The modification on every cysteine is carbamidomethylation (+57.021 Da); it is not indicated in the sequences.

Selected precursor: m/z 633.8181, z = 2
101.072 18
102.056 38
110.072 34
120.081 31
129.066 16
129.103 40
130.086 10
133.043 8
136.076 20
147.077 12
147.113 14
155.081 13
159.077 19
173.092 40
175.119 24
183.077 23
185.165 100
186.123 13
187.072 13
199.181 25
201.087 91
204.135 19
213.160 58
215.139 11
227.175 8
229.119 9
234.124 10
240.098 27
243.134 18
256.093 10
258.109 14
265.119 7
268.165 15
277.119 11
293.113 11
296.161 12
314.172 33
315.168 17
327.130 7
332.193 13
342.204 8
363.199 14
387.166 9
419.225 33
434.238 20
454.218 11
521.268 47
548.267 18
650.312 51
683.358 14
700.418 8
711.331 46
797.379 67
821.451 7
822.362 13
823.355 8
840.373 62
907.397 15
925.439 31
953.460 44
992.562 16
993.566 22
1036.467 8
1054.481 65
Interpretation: EAIIEYESQGK (prob. 0.99)
Chemical formula: C55H87N13O21 | Calculated monoisotopic mass: 1265.6139 Da | Precursor error: +6.1 ppm | Intensity explained: 40% | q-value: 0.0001 | Observed mass: 1265.622 Da | Order not shown by the fragments: E1-A2
Fragment ions: y1 (147.113) | y2 (204.135) | y3 (332.193) | y4 (419.225) | y5 (548.267) | y6 (711.331) | y7 (840.373) | y8 (953.460) | b2 (201.087) | b3 (314.172) | y1-H2O (129.103) | y1-NH3 (130.086) | y2-H2O (186.123) | y3-NH3 (315.168) | y7-H2O (822.362) | y7-NH3 (823.355) | b2-H2O (183.077) | b3-H2O (296.161) | a1 (102.056) | a2 (173.092) | imm Q (101.072) | imm Y (136.076)

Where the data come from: Cleaved with trypsin. These are HCD spectra.